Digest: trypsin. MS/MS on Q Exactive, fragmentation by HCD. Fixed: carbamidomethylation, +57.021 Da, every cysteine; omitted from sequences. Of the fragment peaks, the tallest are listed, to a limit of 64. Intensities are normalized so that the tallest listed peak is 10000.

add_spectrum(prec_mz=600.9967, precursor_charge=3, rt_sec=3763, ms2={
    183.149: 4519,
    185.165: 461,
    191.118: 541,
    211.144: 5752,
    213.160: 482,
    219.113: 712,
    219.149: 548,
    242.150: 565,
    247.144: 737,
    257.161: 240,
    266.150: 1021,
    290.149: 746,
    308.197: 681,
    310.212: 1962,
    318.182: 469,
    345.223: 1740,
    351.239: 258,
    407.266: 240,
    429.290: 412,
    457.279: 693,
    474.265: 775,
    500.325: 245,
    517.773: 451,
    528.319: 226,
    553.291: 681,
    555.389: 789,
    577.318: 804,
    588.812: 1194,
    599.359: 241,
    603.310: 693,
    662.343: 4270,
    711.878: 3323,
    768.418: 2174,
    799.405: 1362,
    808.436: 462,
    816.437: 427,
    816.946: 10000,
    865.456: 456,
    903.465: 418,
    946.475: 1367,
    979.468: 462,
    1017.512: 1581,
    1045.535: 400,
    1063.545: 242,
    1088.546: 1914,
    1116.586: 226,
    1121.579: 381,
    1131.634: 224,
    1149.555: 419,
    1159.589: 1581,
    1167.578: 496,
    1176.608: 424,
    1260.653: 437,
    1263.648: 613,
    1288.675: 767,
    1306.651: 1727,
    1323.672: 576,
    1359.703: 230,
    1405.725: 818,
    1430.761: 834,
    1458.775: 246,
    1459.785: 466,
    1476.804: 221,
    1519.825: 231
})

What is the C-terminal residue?
R = arginine.

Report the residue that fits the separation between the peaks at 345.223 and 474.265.
Here the gap is 129.042, a match for glutamate (E) with its residue mass of 129.043.

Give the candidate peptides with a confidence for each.
APPLVFAAAFGREEAVR - 0.99

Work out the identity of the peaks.
int PL-CO 183.149, int LV-CO 185.165, int FA-CO 191.118, int PL 211.144, int LV 213.160, int FA 219.113, int VF-CO 219.149, int VF 247.144, y2-NH3+ 257.161, b3+ 266.150, int FAA 290.149, int PPL 308.197, int PLV 310.212, int VFA 318.182, y3+ 345.223, int PPLV 407.266, int PLVF 457.279, y4+ 474.265, y9++ 517.773, int PLVFA 528.319, y10++ 553.291, y16+++ 577.318, y11++ 588.812, int PLVFAA 599.359, y5+ 603.310, y12++ 662.343, y13++ 711.878, y14++ 768.418, y7-NH3+ 799.405, y15-NH3++ 808.436, y7+ 816.437, y15++ 816.946, y8-NH3+ 946.475, y9-NH3+ 1017.512, y10-NH3+ 1088.546, y11-NH3+ 1159.589, y11+ 1176.608, y12-NH3+ 1306.651, y12+ 1323.672, y13-NH3+ 1405.725